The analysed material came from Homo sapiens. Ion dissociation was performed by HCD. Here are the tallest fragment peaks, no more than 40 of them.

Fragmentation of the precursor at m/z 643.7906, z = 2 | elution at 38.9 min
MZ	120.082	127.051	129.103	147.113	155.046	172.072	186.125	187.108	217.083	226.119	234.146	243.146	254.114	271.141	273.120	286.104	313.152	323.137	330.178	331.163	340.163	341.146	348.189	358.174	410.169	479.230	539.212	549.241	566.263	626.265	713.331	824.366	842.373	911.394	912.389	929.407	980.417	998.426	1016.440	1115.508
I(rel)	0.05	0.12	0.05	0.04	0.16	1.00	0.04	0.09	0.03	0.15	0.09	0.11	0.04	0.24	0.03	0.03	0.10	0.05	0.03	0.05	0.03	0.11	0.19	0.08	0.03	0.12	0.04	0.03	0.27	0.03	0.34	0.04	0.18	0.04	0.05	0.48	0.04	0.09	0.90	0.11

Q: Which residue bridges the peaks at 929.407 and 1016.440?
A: They sit 87.033 apart, and that matches serine (S) (residue mass 87.032).

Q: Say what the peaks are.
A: 147.113: y1; 234.146: y2; 348.189: y3; 479.230: y4; 566.263: y5; 713.331: y6; 842.373: y7; 929.407: y8; 1016.440: y9; 1115.508: y10; 172.072: b2; 271.141: b3; 358.174: b4; 129.103: y1-H2O; 330.178: y3-H2O; 331.163: y3-NH3; 549.241: y5-NH3; 824.366: y7-H2O; 911.394: y8-H2O; 998.426: y9-H2O; 155.046: b2-NH3; 254.114: b3-NH3; 340.163: b4-H2O; 341.146: b4-NH3; 243.146: a3; 187.108: int VS; 217.083: int SE; 120.082: imm F

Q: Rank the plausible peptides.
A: GNVSSEFSMNSK
Probability: 99%
Runners-up: n/a